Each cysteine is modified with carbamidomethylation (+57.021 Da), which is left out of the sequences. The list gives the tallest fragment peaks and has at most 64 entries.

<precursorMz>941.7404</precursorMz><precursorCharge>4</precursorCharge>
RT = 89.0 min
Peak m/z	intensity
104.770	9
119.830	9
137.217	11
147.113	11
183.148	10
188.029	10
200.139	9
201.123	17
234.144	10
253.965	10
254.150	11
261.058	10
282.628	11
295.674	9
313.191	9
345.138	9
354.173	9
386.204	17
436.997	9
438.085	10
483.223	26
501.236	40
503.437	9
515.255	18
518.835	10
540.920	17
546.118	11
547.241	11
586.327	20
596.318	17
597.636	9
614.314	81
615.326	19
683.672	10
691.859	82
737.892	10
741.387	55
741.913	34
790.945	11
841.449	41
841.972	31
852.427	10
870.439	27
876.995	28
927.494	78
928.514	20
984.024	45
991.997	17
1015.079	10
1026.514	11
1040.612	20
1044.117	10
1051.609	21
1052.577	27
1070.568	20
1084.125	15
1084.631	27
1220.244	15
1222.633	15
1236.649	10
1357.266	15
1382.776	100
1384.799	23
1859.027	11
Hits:
1. VGSAADIPIN(deam)ISETDLSLLTATVVPPSGREEPCLLK: 75%
2. VGSAADIPINISETDLSLLTATVVPPSGREEPCLLK via the M+1 peak: 15%
The extra dalton could be deamidation or an isotope peak.
Taxon: Homo sapiens | Measured neutral mass: 3762.932 Da
Fragment ions under the best match:
y(1) 147.113
b(5) 386.204
b(6)-H2O 483.223
b(6) 501.236
b(7) 614.314
y(12)++ 691.859
y(13)++ 741.387
y(15)++ 841.449
y(7)-H2O 870.439
y(17)++ 927.494
y(18)++ 984.024
b(11) 1052.577

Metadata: The origin of the sample is Homo sapiens. Protein digestion was performed with trypsin. The technique used to fragment the peptides was HCD.